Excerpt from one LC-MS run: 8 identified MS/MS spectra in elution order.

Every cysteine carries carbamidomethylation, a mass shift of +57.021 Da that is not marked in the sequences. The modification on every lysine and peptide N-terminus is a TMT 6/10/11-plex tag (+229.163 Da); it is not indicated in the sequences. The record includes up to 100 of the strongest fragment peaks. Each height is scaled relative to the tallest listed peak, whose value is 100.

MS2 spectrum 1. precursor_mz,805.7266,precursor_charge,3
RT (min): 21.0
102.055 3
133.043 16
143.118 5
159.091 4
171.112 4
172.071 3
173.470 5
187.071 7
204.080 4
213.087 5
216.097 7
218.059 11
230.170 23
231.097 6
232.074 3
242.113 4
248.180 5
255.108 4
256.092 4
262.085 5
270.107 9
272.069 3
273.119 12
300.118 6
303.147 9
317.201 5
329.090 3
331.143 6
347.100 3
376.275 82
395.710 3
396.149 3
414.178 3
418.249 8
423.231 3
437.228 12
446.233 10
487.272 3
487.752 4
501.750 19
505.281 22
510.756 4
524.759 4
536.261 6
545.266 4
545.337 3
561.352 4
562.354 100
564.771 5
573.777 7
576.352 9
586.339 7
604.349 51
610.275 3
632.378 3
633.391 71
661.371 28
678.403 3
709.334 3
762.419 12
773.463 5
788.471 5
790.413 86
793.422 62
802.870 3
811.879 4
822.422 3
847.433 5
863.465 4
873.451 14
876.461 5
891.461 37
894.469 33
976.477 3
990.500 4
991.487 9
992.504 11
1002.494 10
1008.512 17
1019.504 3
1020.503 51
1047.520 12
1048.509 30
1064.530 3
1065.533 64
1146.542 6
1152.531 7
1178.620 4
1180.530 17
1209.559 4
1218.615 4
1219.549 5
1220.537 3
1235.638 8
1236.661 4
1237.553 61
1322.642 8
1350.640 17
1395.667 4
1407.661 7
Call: STSVGETECGIGNTCAWK, probability 0.99
Molecular formula: C95[13C]8H165N25[15N]2O35S2
Observed mass: 2414.158 Da
Explained peaks: 102.06 imm. E, 133.04 imm. C(cam), 143.12 int GI-CO, 159.09 imm. W, 171.11 int GI, 172.07 int GN, 187.07 int GE, 204.08 int CA-CO, 213.09 int ET-H2O, 216.10 int NT, 218.06 int CG, 230.17 intact tag, 231.10 int ET, 232.07 int CA, 255.11 int GNT-H2O, 262.09 int TC, 273.12 int GNT, 317.20 b1, 329.09 int ECG-H2O, 331.14 int CGI, 347.10 int ECG, 376.28 y1, 418.25 b2, 487.27 b3-H2O, 505.28 b3, 524.76 y7-NH3++, 562.35 y2, 576.35 a4, 586.34 b4-H2O, 604.35 b4, 633.39 y3, 661.37 b5, 762.42 a6, 790.41 b6, 793.42 y4, 863.47 a7, 873.45 b7-H2O, 876.46 y5-H2O, 891.46 b7, 894.47 y5, 990.50 y6-H2O, 991.49 y6-NH3, 992.50 a8, 1002.49 b8-H2O, 1008.51 y6, 1020.50 b8, 1047.52 y7-H2O, 1048.51 y7-NH3, 1065.53 y7, 1152.53 a9, 1178.62 y8, 1180.53 b9, 1209.56 a10, 1218.62 y9-NH3, 1219.55 b10-H2O, 1235.64 y9, 1237.55 b10, 1322.64 a11, 1350.64 b11, 1395.67 y10, 1407.66 b12

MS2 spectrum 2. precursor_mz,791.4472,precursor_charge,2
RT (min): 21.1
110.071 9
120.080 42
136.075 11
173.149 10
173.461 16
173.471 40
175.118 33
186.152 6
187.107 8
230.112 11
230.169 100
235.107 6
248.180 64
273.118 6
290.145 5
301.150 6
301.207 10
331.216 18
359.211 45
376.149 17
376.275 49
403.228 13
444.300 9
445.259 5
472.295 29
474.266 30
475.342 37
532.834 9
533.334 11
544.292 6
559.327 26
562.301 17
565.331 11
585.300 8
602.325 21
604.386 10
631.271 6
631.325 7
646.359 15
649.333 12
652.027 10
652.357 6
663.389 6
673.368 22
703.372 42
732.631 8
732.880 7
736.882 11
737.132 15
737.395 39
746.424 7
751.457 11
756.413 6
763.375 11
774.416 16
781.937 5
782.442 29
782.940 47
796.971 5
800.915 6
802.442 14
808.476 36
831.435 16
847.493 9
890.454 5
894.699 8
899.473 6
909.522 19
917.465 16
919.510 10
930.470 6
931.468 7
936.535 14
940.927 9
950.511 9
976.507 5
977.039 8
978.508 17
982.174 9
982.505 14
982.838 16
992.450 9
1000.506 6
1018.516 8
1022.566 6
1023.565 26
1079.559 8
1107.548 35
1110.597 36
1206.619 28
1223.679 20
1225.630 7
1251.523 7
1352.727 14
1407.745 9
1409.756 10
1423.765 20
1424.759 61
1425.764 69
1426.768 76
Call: ELSSQGFEVK, probability 0.99
Molecular formula: C65[13C]8H118N14[15N]2O22
Observed mass: 1580.880 Da
Explained peaks: 120.08 imm. F, 230.17 intact tag, 273.12 int SQG, 331.22 a1, 359.21 b1, 376.28 y1, 444.30 a2, 472.30 b2, 475.34 y2, 559.33 b3, 604.39 y3, 646.36 b4, 746.42 a5, 751.46 y4, 756.41 b5-H2O, 774.42 b5, 782.44 precursor-H2O++, 782.94 precursor-H2O++ isotope, 808.48 y5, 831.44 b6, 919.51 y6-NH3, 936.54 y6, 950.51 a7, 978.51 b7, 1023.57 y7, 1079.56 a8, 1107.55 b8, 1110.60 y8, 1206.62 b9, 1223.68 y9

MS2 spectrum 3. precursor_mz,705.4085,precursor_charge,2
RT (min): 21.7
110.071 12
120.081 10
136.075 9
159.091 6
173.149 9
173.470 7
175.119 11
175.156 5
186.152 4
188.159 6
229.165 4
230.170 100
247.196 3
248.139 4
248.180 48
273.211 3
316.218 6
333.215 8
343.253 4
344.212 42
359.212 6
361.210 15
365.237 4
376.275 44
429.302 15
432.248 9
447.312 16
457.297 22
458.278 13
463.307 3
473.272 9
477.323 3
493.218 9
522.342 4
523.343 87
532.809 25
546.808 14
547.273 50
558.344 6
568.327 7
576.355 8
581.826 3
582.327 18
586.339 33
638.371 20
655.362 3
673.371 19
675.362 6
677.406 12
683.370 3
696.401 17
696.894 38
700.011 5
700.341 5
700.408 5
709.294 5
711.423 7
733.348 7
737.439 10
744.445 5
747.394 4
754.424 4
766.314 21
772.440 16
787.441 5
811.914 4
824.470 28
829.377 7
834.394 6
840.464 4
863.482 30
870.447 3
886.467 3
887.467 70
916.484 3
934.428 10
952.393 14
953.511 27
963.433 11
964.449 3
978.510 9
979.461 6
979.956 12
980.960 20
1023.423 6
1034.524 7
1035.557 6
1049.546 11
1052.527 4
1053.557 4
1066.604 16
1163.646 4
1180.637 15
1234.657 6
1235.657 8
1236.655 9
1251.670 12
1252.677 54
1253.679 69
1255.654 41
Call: NIESVDFK, probability 0.90
Molecular formula: C58[13C]8H106N12[15N]2O19
Observed mass: 1408.802 Da
Explained peaks: 120.08 imm. F, 230.17 intact tag, 316.22 a1, 344.21 b1, 376.28 y1, 429.30 a2, 457.30 b2, 523.34 y2, 558.34 a3, 568.33 b3-H2O, 586.34 b3, 638.37 y3, 655.36 b4-H2O, 673.37 b4, 696.40 precursor-H2O++, 696.89 precursor-NH3++, 737.44 y4, 744.45 a5, 754.42 b5-H2O, 772.44 b5, 824.47 y5, 870.45 b6-NH3, 887.47 b6, 953.51 y6, 1066.60 y7

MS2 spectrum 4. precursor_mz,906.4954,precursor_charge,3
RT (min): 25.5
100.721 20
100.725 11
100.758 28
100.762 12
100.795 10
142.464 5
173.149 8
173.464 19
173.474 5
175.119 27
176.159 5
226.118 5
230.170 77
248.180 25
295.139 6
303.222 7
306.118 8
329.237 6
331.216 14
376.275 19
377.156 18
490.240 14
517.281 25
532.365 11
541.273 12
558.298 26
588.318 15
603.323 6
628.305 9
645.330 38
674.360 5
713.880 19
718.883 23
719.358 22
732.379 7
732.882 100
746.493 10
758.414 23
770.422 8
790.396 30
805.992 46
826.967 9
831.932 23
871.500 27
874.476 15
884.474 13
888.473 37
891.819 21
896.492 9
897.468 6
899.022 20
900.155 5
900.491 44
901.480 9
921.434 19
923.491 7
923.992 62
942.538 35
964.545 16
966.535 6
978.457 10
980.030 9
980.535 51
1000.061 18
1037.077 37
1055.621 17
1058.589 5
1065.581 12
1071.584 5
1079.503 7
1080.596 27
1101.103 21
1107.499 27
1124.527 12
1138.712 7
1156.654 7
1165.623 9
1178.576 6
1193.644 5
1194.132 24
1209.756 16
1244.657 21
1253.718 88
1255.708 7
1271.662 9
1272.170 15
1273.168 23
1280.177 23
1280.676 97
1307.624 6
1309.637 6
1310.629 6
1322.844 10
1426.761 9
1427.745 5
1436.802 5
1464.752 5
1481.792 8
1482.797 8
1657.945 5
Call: TGEAMAMGEKPTLALISPGASAR, probability 0.99
Molecular formula: C111[13C]8H203N29[15N]2O36S2
Observed mass: 2716.464 Da
Explained peaks: 175.12 y1, 226.12 int PGA, 230.17 intact tag, 303.22 a1, 331.22 b1, 517.28 b3, 541.27 y6-NH3, 558.30 y6, 588.32 b4, 628.31 y7-NH3, 645.33 y7, 719.36 b5, 732.88 b10++, 758.41 y8, 790.40 b6, 805.99 y14++, 831.93 b12++, 871.50 y9, 888.47 b13++, 899.02 y16++, 900.49 precursor-H2O+++, 921.43 b7, 923.99 b14++, 942.54 y10, 964.55 y17++, 978.46 b8, 980.54 b15++, 1000.06 y18++, 1037.08 b16++, 1055.62 y11, 1065.58 y19++, 1071.58 b17-H2O++, 1079.50 a9, 1080.60 b17++, 1101.10 y20++, 1107.50 b9, 1165.62 y21++, 1194.13 y22++, 1253.72 y13, 1272.17 b22++, 1464.75 b10

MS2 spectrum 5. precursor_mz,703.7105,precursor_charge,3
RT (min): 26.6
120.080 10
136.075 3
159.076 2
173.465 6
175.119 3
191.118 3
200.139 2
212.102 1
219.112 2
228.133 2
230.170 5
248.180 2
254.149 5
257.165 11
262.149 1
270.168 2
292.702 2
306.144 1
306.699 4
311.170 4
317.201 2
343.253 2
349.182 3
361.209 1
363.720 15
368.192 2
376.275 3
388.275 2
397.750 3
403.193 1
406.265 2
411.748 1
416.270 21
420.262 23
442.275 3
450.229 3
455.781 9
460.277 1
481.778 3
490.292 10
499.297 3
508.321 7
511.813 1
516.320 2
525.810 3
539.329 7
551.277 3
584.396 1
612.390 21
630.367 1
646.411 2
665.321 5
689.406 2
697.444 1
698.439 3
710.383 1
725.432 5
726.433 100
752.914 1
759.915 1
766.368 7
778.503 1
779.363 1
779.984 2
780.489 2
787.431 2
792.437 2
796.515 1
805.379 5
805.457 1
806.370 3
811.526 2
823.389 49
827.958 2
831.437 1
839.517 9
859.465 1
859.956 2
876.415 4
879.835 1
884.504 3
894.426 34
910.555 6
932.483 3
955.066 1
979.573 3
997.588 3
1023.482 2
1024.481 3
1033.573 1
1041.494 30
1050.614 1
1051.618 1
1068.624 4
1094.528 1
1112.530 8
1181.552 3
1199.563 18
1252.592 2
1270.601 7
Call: SVPVNIASAFAGTNTTSSR, probability 0.99
Molecular formula: C87[13C]4H150N25[15N]O31
Observed mass: 2108.110 Da
Explained peaks: 120.08 imm. F, 159.08 int AS, 175.12 y1, 191.12 int AF-CO, 200.14 int NI-CO, 219.11 int AF, 228.13 int NI, 230.17 intact tag, 262.15 y2, 306.14 int SAF, 311.17 int PVN, 317.20 b1, 349.18 y3, 388.28 a2, 403.19 y8-H2O++, 416.27 b2, 450.23 y4, 551.28 y5, 584.40 a4, 612.39 b4, 665.32 y6, 698.44 a5, 726.43 b5, 766.37 y7, 805.38 y8-H2O, 806.37 y8-NH3, 811.53 a6, 823.39 y8, 839.52 b6, 876.42 y9-H2O, 894.43 y9, 910.56 b7, 979.57 b8-H2O, 997.59 b8, 1023.48 y10-H2O, 1024.48 y10-H2O isotope, 1041.49 y10, 1050.61 b9-H2O, 1051.62 b9-H2O isotope, 1068.62 b9, 1094.53 y11-H2O, 1112.53 y11, 1181.55 y12-H2O, 1199.56 y12, 1252.59 y13-H2O, 1270.60 y13

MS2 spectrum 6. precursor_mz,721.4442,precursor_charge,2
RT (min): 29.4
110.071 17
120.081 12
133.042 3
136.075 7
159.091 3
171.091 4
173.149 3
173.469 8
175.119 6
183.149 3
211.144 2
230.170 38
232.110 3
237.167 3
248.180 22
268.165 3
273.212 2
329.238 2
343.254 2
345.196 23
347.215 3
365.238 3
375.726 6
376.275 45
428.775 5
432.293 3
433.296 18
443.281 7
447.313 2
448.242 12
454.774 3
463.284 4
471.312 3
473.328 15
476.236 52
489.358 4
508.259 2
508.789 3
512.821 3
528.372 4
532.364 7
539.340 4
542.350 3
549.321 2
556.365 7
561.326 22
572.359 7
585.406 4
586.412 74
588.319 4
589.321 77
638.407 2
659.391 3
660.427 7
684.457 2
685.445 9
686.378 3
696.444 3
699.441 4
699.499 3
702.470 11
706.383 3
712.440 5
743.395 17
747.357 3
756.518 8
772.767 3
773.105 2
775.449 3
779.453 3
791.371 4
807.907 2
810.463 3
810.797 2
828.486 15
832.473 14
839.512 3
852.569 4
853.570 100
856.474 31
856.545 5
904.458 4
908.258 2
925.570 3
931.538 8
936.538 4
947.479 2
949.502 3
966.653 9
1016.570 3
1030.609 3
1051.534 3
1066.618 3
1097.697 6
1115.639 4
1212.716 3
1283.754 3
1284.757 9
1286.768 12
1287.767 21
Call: DMLPGLPIK, probability 0.99
Molecular formula: C61[13C]8H118N12[15N]2O16S
Observed mass: 1440.874 Da
Explained peaks: 183.15 int LP-CO, 211.14 int LP, 230.17 intact tag, 268.17 int LPG, 345.20 b1, 376.28 y1, 448.24 a2, 476.24 b2, 489.36 y2, 561.33 a3, 586.41 y3, 589.32 b3, 686.38 b4, 699.50 y4, 712.44 precursor-H2O++, 743.40 b5, 756.52 y5, 828.49 a6, 853.57 y6, 856.47 b6, 966.65 y7, 1066.62 b8, 1097.70 y8

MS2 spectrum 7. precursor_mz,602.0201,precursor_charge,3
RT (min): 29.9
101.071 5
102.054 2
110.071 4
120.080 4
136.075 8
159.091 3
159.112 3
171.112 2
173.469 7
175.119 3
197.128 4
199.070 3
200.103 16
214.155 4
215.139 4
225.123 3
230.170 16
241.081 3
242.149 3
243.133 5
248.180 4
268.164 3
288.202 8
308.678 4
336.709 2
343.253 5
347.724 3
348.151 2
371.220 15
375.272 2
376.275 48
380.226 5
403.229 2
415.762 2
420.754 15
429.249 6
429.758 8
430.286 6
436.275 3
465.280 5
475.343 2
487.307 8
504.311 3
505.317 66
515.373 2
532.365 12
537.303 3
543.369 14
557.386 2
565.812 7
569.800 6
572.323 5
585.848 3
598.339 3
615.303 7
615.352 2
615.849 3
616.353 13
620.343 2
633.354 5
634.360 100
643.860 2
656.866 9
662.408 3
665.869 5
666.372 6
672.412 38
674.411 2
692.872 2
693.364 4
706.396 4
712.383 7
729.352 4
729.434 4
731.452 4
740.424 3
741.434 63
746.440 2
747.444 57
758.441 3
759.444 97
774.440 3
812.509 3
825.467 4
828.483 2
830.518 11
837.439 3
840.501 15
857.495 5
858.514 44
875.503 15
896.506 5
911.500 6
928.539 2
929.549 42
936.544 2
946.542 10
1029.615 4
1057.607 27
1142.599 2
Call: LSLESVAQLEEK, probability 0.99
Molecular formula: C74[13C]8H140N16[15N]2O26
Observed mass: 1803.038 Da
Explained peaks: 101.07 imm. Q, 102.05 imm. E, 171.11 int VA, 200.10 int AQ, 214.16 int QL-CO, 215.14 int LE-CO, 225.12 int LE-H2O, 230.17 intact tag, 242.15 int QL, 243.13 int LE, 308.68 y3-H2O++, 343.25 b1, 376.28 y1, 429.25 y5-H2O++, 430.29 b2, 487.31 y2-H2O, 505.32 y2, 515.37 a3, 543.37 b3, 616.35 y3-H2O, 634.36 y3, 672.41 b4, 729.43 y4-H2O, 731.45 a5, 741.43 b5-H2O, 747.44 y4, 759.44 b5, 830.52 a6, 840.50 b6-H2O, 857.50 y5-H2O, 858.51 b6, 875.50 y5, 929.55 b7, 946.54 y6, 1029.62 a8, 1057.61 b8

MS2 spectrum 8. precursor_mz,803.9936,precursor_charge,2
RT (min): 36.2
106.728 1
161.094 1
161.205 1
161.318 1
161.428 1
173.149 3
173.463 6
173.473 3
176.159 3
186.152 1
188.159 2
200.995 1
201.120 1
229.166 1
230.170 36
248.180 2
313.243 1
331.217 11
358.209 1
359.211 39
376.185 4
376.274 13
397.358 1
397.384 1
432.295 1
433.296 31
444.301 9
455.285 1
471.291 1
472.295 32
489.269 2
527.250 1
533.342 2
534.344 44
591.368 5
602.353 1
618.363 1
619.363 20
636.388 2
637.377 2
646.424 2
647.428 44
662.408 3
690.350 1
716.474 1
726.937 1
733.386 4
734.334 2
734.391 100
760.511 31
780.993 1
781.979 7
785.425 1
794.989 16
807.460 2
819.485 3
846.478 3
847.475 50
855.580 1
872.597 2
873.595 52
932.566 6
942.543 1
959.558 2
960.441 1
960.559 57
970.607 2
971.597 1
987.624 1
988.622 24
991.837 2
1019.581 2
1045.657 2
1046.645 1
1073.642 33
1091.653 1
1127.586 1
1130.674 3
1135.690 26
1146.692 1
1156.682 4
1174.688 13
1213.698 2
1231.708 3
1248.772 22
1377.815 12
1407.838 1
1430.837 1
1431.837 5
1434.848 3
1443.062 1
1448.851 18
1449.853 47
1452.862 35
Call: ELFDLLLTGK, probability 0.99
Molecular formula: C70[13C]8H129N13[15N]2O20
Observed mass: 1605.973 Da
Explained peaks: 230.17 intact tag, 331.22 a1, 359.21 b1, 376.19 int LFD, 376.27 y1, 433.30 y2, 444.30 a2, 455.29 int DLLL, 472.30 b2, 489.27 int LFDL, 534.34 y3, 591.37 a3, 619.36 b3, 647.43 y4, 734.39 b4, 760.51 y5, 794.99 precursor-H2O++, 819.49 a5, 847.48 b5, 855.58 y6-H2O, 873.60 y6, 932.57 a6, 942.54 b6-H2O, 960.56 b6, 970.61 y7-H2O, 971.60 y7-NH3, 988.62 y7, 1073.64 b7, 1135.69 y8, 1146.69 a8, 1156.68 b8-H2O, 1174.69 b8, 1213.70 b9-H2O, 1231.71 b9, 1248.77 y9

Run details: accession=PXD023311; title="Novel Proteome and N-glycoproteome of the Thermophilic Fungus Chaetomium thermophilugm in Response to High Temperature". Taxon: Thermochaetoides thermophila. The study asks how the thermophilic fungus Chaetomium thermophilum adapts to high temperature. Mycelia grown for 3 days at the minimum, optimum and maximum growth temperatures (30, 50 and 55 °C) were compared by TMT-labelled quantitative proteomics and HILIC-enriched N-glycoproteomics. Mycelium ground in liquid nitrogen, phenol extraction, trypsin digestion, TMT-10plex labelling, high-pH reversed-phase fractionation; HILIC glycopeptide enrichment with PNGase F deglycosylation; nanoLC-MS/MS data-dependent acquisition on Orbitrap. Proteolysis was carried out with trypsin. Spectra were acquired by HCD fragmentation; the instrument was Q Exactive Plus.